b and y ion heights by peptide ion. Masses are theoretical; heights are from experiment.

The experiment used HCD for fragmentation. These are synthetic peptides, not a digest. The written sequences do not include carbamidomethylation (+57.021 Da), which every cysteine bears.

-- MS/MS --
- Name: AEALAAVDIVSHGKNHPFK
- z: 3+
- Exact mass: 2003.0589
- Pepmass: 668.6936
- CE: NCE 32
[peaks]
810.436   100 y15^2
201.087   72 b2
272.124   62 b3
774.918   54 y14^2
902.497   48 y17^2
391.234   35 y3
1051.543   30 y9
866.978   27 y16^2
739.399   25 y13^2
689.865   21 y12^2
1150.612   19 y10
632.352   15 y11^2
964.511   13 y8
147.113   11 y1
827.452   11 y7
1378.723   10 y12
526.275   7 y9^2
385.208   6 b4
456.245   6 b5
575.809   5 y10^2
642.336   5 y5
807.423   4 b16^2
294.181   3 y2
528.293   3 y4

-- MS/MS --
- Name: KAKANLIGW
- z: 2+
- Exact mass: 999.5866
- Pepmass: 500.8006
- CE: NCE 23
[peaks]
739.482   100 b7
262.119   99 y2
796.504   35 b8
205.097   30 y1
370.245   20 b7^2
626.398   20 b6
872.499   16 y8
375.203   8 y3
801.462   7 y7
398.756   6 b8^2
328.234   4 b3
200.139   3 b2
313.703   3 b6^2
513.314   3 b5
488.287   2 y4
602.330   2 y5
673.367   1 y6

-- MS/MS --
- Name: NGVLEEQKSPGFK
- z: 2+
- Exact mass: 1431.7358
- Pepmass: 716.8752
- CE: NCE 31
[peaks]
271.140   100 b3
1162.610   62 y10
448.255   60 y4
172.072   58 b2
1049.526   44 y9
535.287   37 y5
581.809   37 y10^2
920.484   28 y8
663.382   17 y6
659.854   16 y12^2
791.441   16 y7
147.113   11 y1
631.343   11 y11^2
985.495   11 b9
384.224   10 b4
294.181   8 y2
525.267   8 y9^2
351.203   6 y3
513.267   4 b5
642.309   3 b6
770.368   3 b7
898.463   3 b8
1286.638   3 b12
460.745   2 y8^2
1139.569   2 b11
1261.679   2 y11

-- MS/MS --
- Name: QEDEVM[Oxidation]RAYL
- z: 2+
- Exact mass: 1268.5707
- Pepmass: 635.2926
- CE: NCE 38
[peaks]
522.303   100 y4
669.339   86 y5
295.165   61 y2
132.102   57 y1
768.407   57 y6
1012.477   50 y8
258.108   32 b2
897.450   25 y7
502.178   21 b4
569.745   18 b9^2
373.135   11 b3
1141.519   11 y9
904.383   7 b7
975.420   7 b8

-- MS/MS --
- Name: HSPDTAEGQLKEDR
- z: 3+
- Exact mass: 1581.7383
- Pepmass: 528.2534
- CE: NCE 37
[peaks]
225.098   100 b2
547.283   52 y4
845.448   50 y7
175.119   44 y1
660.367   40 y5
290.146   33 y2
419.188   33 y3
974.490   30 y8
679.831   28 y12^2
1045.527   20 y9
573.791   17 y10^2
423.227   15 y7^2
1146.575   15 y10
609.263   14 b6
1261.602   13 y11
538.226   12 b5
631.305   11 y11^2
788.426   9 y6
523.267   8 y9^2
487.749   7 y8^2
723.347   7 y13^2
330.687   6 y5^2
437.178   6 b4
738.305   6 b7
923.385   6 b9
274.145   4 y4^2
795.327   4 b8
369.656   3 b7^2
305.135   2 b6^2
398.167   2 b8^2

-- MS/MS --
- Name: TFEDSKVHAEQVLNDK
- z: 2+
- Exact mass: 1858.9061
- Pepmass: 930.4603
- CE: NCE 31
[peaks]
1053.532   100 y9
684.367   66 y12^2
916.473   63 y8
857.408   59 b15^2
489.267   50 y4
376.183   49 y3
1152.601   43 y10
807.388   39 b7
249.123   37 b2
262.140   36 y2
806.402   36 y14^2
1484.738   29 b13
1371.654   28 b12
944.447   18 b8
636.796   16 b11^2
588.335   15 y5
708.320   15 b6
741.881   14 y13^2
799.894   13 b14^2
845.436   13 y7
1272.585   13 b11
1015.484   11 b9
147.113   10 y1